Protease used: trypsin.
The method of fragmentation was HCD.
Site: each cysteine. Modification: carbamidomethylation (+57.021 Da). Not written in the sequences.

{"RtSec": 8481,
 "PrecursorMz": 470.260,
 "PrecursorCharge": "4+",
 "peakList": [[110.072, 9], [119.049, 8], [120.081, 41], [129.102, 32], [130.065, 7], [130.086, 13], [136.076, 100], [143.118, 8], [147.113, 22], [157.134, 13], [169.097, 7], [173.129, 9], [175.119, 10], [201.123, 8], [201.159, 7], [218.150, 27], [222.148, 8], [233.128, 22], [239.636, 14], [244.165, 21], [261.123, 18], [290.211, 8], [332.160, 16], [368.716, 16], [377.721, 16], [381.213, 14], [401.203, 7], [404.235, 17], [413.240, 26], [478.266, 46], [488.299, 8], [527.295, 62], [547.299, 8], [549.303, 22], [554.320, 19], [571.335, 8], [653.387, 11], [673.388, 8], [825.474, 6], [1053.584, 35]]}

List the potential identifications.
FRLHVTALDYLAPYAK [99%]

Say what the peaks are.
136.076 -> imm. Y; 527.295 -> b9^2; 478.266 -> y4; 120.081 -> imm. F; 1053.584 -> b9; 129.102 -> y1-18; 218.150 -> y2; 413.240 -> b7^2; 549.303 -> y5; 147.113 -> y1; 233.128 -> int. PY-28; 554.320 -> b4; 261.123 -> int. PY; 404.235 -> b7-18^2; 368.716 -> b6-18^2; 377.721 -> b6^2; 332.160 -> int. APY; 239.636 -> y4^2; 381.213 -> y3; 130.086 -> y1-17; 653.387 -> b5; 110.072 -> imm. H; 201.123 -> y2-17; 169.097 -> int. AP; 401.203 -> int. TALD; 825.474 -> b7

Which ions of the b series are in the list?
b4, b5, b6, b7 and b9.